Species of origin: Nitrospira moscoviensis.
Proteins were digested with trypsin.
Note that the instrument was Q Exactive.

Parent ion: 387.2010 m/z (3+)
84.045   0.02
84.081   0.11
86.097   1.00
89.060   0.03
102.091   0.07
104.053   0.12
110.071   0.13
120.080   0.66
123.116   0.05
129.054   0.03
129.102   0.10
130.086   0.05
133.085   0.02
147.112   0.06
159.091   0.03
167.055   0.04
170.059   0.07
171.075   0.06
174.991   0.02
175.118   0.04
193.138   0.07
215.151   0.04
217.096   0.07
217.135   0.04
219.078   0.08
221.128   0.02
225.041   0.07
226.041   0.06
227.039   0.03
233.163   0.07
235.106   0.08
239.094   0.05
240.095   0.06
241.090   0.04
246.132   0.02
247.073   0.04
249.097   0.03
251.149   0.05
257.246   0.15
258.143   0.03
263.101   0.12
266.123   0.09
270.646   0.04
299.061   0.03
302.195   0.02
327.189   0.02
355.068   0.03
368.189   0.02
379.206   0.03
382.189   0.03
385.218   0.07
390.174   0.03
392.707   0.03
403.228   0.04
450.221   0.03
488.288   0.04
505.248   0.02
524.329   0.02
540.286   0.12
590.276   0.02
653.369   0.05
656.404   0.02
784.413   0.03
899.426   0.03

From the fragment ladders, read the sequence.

At charge 3+, a precursor m/z of 387.2010 gives a neutral mass of 1158.581 Da.

y series, C-terminal end first, starting from the mass of water plus a proton (19.018):
y1 147.112: +128.094 = K
y3 403.228: +256.116 = a gap consistent with Q + Q
y4 540.286: +137.058 = H
y5 653.369: +113.083 = L/I
y6 784.413: +131.044 = M
From the last y ion up to MH+: 375.18 = a gap, not read here

These singly charged ions give only part of the sequence: [375.18]MLH[256.116]K. Any L could be I.

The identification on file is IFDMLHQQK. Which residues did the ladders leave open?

Gap 375.18 -> IFD (375.179)
Gap 256.116 -> QQ (256.117)
The whole peptide comes to 1158.586 Da, against 1158.581 measured.

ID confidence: confident, 99%
Assignments: imm(L/I) (86.097) | imm(F) (120.080) | imm(H) (110.071) | internal-FD (263.101) | y4 (540.286) | imm(M) (104.053) | imm(K-NH3) (84.081) | y1-H2O (129.102) | internal-HQ (266.123) | internal-FD-CO (235.106) | internal-DM-CO (219.078) | a2 (233.163) | y3-H2O (385.218) | y1 (147.112) | y5 (653.369) | internal-LH (251.149) | y1-NH3 (130.086) | y4^2 (270.646) | y3 (403.228) | internal-DM (247.073) | y6 (784.413) | internal-LHQ (379.206) | y7^2 (450.221) | y2-NH3 (258.143) | y6^2 (392.707) | internal-MLH (382.189) | y5^2 (327.189) | imm(Q-NH3) (84.045)